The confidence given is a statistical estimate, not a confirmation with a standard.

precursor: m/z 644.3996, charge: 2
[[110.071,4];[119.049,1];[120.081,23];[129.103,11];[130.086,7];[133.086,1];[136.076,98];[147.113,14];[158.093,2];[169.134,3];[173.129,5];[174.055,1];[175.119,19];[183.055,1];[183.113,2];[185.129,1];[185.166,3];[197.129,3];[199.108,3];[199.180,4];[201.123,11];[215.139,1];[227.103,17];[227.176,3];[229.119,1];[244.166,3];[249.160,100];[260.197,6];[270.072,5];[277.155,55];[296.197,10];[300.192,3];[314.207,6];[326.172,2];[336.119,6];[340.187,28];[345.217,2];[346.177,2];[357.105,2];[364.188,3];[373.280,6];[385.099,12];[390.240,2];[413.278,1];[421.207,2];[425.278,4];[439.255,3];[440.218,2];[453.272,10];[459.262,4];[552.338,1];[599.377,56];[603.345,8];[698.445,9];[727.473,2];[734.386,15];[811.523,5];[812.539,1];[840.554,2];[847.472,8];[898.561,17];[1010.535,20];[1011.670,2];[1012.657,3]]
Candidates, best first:
#1 LYLSLVPEILK, very strong
PTMs: none
Chemical formula: C63H106N12O16
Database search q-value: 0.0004
Measured neutral mass: 1286.785 Da
Residues whose order the peaks leave open: L1-Y2, P7-E8
Assigned peaks: 147.113 y1; 260.197 y2; 373.280 y3; 599.377 y5; 300.192 y5++; 698.445 y6; 811.523 y7; 898.561 y8; 277.155 b2; 390.240 b3; 129.103 y1-H2O; 130.086 y1-NH3; 459.262 b4-H2O; 249.160 a2; 169.134 int. VP-CO; 173.129 int. LS-CO; 183.113 int. LS-H2O; 197.129 int. VP; 199.108 int. PE-CO; 199.180 int. IL-CO; 201.123 int. LS; 227.103 int. PE; 227.176 int. IL; 296.197 int. LSL-H2O; 314.207 int. LSL; 326.172 int. VPE; 340.187 int. PEI; 346.177 int. YLS-H2O; 364.188 int. YLS; 413.278 int. LSLV; 439.255 int. LVPE; 453.272 int. PEIL; 136.076 imm Y

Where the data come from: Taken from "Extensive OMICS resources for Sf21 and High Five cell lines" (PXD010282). Organisms in this study: Spodoptera frugiperda and Trichoplusia ni. Recorded for this sample: strain: Sf21; material: cells; extract: tryptic peptides, high pH reversed-phase prefractionated; method: MaxQuant Andromeda peak list, HCD FTMS. The protease used was trypsin. These are deconvoluted peaks, so an ion of higher charge, the precursor included, can appear at its 1+ m/z.